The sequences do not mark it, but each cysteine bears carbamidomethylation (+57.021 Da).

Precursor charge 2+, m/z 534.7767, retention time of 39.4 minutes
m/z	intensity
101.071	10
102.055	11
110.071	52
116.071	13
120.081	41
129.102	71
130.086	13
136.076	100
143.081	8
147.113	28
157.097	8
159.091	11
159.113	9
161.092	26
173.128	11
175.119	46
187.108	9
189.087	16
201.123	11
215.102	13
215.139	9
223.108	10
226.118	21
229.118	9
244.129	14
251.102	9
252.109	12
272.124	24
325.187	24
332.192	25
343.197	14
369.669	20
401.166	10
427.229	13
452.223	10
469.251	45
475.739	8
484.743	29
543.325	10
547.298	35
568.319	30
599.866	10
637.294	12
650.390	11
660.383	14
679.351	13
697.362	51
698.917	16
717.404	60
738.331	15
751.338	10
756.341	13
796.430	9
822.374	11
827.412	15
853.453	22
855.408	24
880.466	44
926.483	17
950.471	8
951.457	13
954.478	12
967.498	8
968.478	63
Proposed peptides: {"TSYGISWVR": 0.99}
Chemical formula: C49H73N13O14; Precursor mass error: -1.1 ppm; Intensity explained: 28%; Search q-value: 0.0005; From protein: Immunoglobulin heavy variable 1-18 (IGHV1-18, A0A0C4DH31); Precursor neutral mass: 1067.539 Da; Cleavage: one end was not made by the enzyme; Stretches of unproven order: S6-V8
Interpreted peaks: 136.076 [immonium Y], 717.404 [y6], 175.119 [y1], 880.466 [y7], 547.298 [y4], 161.092 [a2], 189.087 [b2], 660.383 [y5], 159.091 [immonium W], 475.739 [y8-NH3^2+], 950.471 [y8-NH3], 967.498 [y8]

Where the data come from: Species in the dataset: Homo sapiens and Mycobacterium tuberculosis H37Rv. Sample details: material: exhaled breath condensate; extract: total protein, trypsin digest. The peptides result from digestion with trypsin. Mass spectrometer: Q Exactive HF-X.